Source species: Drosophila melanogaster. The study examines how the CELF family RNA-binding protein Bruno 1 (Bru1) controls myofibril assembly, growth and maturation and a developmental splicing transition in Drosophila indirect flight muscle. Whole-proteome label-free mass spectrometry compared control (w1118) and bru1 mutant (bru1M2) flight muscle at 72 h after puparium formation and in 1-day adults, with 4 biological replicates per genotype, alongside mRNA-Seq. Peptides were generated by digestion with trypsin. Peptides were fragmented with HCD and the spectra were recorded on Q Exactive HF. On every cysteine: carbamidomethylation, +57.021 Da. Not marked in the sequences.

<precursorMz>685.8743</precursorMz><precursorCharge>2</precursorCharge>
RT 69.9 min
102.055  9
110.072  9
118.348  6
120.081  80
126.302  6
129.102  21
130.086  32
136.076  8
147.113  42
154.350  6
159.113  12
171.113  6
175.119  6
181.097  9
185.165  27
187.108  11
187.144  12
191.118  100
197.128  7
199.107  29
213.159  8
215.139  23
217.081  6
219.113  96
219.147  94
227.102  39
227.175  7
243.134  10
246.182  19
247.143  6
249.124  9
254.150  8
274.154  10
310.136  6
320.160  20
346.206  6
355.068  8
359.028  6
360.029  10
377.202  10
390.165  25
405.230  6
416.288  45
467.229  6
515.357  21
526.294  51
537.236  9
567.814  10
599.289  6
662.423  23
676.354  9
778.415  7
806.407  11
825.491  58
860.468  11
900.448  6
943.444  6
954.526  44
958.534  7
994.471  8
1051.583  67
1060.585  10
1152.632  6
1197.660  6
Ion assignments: y_1 +K 147.113, y_2 +V 246.182, y_4 +GL 416.288, y_5 +V 515.357, y_6 +F 662.423, y_7 +Y 825.491, y_8 +E 954.526, y_9 +P 1051.583, y_9++ 526.294, y_10 +T 1152.632, b_2 +AF 219.113, b_3 +T 320.160, y_1-H2O 129.102, y_1-NH3 130.086, y_10-H2O++ 567.814, b_9-H2O 994.471, a_2 191.118, internal GL 171.113, internal TP-H2O 181.097, internal LV-CO 185.165, internal TP 199.107, internal LV 213.159, internal PE 227.102, internal FV 247.143, internal FT 249.124, internal PEY 390.165, internal YFVG 467.229, internal PEYF 537.236, Imm-E 102.055, Imm-F 120.081, Imm-Y 136.076
Top hit: AFTPEYFVGLVK (0.99)
Modified residues: none
Backbone bonds with an ion: 9 of 11
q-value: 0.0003
Observed mass: 1369.734 Da
Order not shown by the fragments: A1-F2, G9-L10
Probable second peptide in the scan: GTLEVDELHSLALALDTEK/3 at m/z 685.36, with y_3 377.202, y_6 676.354, y_8 860.468, y_10 1060.585